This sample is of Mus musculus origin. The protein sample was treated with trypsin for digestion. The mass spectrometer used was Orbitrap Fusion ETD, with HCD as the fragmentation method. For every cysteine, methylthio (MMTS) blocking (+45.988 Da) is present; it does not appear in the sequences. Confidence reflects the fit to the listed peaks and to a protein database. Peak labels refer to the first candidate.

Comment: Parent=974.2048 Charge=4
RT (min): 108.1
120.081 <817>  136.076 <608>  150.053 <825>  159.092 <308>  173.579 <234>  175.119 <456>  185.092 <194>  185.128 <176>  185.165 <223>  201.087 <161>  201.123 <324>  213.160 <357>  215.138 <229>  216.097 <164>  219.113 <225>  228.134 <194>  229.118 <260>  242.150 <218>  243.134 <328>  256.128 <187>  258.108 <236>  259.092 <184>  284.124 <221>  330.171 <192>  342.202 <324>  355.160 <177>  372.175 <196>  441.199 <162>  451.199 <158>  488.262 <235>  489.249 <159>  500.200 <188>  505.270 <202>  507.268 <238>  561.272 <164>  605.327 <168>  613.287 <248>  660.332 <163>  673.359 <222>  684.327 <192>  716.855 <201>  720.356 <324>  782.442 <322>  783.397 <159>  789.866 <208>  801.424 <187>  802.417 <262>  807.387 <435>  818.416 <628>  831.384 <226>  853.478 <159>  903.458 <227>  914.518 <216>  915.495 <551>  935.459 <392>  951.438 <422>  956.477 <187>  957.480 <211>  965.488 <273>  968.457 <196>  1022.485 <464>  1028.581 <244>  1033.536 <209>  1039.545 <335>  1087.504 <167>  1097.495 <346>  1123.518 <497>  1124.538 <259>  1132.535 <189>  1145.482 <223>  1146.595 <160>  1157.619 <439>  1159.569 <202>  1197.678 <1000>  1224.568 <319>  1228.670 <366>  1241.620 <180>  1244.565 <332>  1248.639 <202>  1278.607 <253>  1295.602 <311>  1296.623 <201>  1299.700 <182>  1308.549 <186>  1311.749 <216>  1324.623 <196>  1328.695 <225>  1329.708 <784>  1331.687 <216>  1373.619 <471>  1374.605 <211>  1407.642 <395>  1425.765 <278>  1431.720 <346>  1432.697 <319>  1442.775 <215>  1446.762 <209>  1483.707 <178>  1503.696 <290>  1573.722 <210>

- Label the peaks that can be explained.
  175.119 = y1 +R | 605.327 = y5 | 720.356 = y6 +D | 807.387 = y7 +S | 935.459 = y8 +Q | 1022.485 = y9 +S | 1123.518 = y10 +T | 1224.568 = y11 +T | 1295.602 = y12 +A | 789.866 = y15++ +PDA | 185.092 = b2 +(+42.01)-AA | 256.128 = b3 +A | 500.200 = b5 +DE | 613.287 = b6 +L | 684.327 = b7 +A | 831.384 = b8 +F | 968.457 = b9 +H | 1097.495 = b10 +E | 1244.565 = b11 +F | 1373.619 = b12 +E | 951.438 = b17++ | 228.134 = a3 | 258.108 = internal AAD | 284.124 = internal PDA | 355.160 = internal PDAA | 120.081 = immonium F

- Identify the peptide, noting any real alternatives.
  (+42.01)-AAADELAFHEFEEATNLLAETPDAATTSQSDELTSR
Match confidence: secure